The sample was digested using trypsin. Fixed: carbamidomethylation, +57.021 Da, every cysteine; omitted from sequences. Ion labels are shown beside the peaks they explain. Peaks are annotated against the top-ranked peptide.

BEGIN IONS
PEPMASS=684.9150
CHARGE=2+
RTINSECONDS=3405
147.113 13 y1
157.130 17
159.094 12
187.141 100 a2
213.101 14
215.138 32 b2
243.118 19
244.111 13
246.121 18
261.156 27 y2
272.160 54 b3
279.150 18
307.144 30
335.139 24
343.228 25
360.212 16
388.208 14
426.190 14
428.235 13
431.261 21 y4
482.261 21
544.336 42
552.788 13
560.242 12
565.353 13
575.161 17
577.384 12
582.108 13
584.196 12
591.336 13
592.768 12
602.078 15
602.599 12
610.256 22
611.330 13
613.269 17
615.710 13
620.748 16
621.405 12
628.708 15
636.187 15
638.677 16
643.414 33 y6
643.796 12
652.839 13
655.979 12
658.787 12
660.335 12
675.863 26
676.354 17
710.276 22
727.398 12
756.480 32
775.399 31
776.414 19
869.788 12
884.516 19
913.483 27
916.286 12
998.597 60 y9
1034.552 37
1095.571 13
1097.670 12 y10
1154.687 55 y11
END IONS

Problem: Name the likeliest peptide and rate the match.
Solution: TLGVNQLVIAVNK (confidence 0.99)

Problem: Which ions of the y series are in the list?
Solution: y1, y2, y4, y6, y9, y10 and y11.

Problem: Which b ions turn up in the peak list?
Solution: b2 and b3.

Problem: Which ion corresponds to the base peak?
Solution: You are looking at a2 at m/z 187.141, which corresponds to the first 2 residues (TL), charge 1+, minus CO.

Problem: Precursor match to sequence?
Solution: Against the calculated m/z of 684.9141, the error is +1.3 ppm.